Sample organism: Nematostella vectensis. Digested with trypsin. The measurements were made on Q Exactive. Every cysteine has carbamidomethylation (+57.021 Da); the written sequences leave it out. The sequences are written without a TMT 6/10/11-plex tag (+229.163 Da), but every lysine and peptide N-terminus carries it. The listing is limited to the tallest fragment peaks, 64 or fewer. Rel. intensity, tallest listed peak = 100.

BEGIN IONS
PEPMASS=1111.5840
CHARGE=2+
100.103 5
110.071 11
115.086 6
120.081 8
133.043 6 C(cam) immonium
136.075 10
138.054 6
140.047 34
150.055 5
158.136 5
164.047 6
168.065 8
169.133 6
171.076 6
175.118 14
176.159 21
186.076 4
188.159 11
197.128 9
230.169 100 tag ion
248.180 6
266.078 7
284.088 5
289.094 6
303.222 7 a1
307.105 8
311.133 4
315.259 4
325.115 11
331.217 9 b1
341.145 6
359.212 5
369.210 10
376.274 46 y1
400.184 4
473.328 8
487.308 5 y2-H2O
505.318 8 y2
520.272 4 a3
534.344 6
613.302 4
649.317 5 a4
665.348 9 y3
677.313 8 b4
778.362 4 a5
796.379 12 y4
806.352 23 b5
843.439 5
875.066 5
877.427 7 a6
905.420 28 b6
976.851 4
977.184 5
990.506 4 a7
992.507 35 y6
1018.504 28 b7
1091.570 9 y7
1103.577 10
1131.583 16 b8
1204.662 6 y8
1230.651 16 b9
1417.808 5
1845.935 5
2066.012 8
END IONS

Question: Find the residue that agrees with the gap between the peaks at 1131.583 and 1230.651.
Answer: The match is valine (V): gap 99.068, residue mass 99.068.

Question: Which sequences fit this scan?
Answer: TGCEEVIIVPVMCEK (0.99)

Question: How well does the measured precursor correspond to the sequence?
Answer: m/z calculated: 1111.5854. Resulting error: -1.3 ppm.

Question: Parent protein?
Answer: TIR domain-containing protein (NEMVEDRAFT_v1g243976, A7SAI7), residues 81 to 95.